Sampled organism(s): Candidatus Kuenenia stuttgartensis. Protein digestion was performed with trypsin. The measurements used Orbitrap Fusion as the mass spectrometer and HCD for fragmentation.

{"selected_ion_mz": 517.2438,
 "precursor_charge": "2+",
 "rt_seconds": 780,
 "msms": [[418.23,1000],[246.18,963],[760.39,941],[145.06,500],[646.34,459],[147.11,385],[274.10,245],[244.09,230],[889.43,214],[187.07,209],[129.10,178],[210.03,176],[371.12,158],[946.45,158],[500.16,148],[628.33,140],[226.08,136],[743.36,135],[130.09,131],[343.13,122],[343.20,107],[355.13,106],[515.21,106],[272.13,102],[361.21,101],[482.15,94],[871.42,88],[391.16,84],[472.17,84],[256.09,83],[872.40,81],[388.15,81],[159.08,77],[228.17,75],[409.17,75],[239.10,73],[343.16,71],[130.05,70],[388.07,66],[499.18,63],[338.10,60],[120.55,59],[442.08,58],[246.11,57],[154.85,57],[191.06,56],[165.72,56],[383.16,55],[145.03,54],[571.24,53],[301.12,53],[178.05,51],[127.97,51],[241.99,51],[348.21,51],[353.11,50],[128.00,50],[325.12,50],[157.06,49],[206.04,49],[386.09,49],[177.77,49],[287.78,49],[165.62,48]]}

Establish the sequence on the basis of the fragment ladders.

The precursor sits at m/z 517.2438 with charge 2+, so the neutral mass is 1032.473 Da.

y series, C-terminal residue first, counted from water plus a proton (19.018):
y1 147.11: +128.09 = K
y2 246.18: +99.07 = V
y3 361.21: +115.03 = D
y4 418.23: +57.02 = G
y6 646.34: +228.11 = perhaps D + L/I, or E + V, or M + P (order unknown)
y7 760.39: +114.05 = N
y8 889.43: +129.04 = E
y9 946.45: +57.02 = G
Intact peptide (MH+) less the final y ion: 87.03 = S

With a proton (1.007) as the starting point, the b ladder from the N-terminus reads:
b2 145.06: +144.05 = perhaps G + S (order unknown)
b3 274.10: +129.04 = E
b4 388.15: +114.05 = N

Reading, N- to C-terminus: SGEN[228.11 Da]GDVK (unresolved stretches are given as masses).

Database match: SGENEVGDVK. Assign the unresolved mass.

Gap 228.11 -> EV (228.111)
Calculated mass 1032.472 Da; observed 1032.473 Da.

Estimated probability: 99%
Assignments:
- 129.10: y1-H2O
- 130.09: y1-NH3
- 145.06: b2
- 147.11: y1
- 159.08: internal GE-CO
- 187.07: internal GE
- 226.08: internal EN-H2O
- 228.17: y2-H2O
- 244.09: internal EN
- 246.11: a3
- 246.18: y2
- 256.09: b3-H2O
- 272.13: internal VGD
- 274.10: b3
- 301.12: internal GEN
- 343.16: internal NEV
- 343.20: y3-H2O
- 361.21: y3
- 371.12: b4-NH3
- 388.15: b4
- 418.23: y4
- 499.18: b5-H2O
- 500.16: b5-NH3
- 628.33: y6-H2O
- 646.34: y6
- 743.36: y7-NH3
- 760.39: y7
- 871.42: y8-H2O
- 872.40: y8-NH3
- 889.43: y8
- 946.45: y9